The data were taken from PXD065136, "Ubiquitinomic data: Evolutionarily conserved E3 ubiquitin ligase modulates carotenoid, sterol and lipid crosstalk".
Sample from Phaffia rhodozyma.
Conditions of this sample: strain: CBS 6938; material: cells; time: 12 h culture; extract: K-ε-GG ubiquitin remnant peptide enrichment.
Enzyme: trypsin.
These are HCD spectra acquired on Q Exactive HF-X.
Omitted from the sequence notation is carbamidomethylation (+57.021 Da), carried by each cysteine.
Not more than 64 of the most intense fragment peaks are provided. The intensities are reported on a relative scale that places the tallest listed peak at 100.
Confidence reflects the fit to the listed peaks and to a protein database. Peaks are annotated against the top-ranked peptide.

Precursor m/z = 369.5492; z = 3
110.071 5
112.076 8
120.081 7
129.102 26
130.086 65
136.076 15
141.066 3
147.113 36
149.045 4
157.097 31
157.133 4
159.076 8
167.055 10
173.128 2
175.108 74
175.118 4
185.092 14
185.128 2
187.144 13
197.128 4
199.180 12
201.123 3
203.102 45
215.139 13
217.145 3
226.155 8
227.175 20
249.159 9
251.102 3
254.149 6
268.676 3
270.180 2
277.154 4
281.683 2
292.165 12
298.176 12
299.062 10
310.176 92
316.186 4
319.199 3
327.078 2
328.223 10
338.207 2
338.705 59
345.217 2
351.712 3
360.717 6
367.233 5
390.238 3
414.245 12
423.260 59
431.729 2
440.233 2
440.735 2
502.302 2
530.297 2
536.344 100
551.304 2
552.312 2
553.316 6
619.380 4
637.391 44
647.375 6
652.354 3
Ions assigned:
- 175.118: y(1)
- 414.245: y(4)
- 551.304: y(5)
- 652.354: y(6)
- 440.735: y(8)^2
- 227.175: b(2)
- 431.729: y(8)-18^2
- 338.207: b(3)-18
- 199.180: a(2)
- 328.223: a(3)
- 110.071: Imm-H
Leading candidate: LLEVTHPAAR
Confidence in the match: 90%
Chemical formula: C49H83N15O14
Calculated mass: 1105.6244 Da
Precursor mass error: +1.2 ppm
Backbone bonds with an ion: 5 of 9
Residues whose order the peaks leave open: E3-V4, P7-A9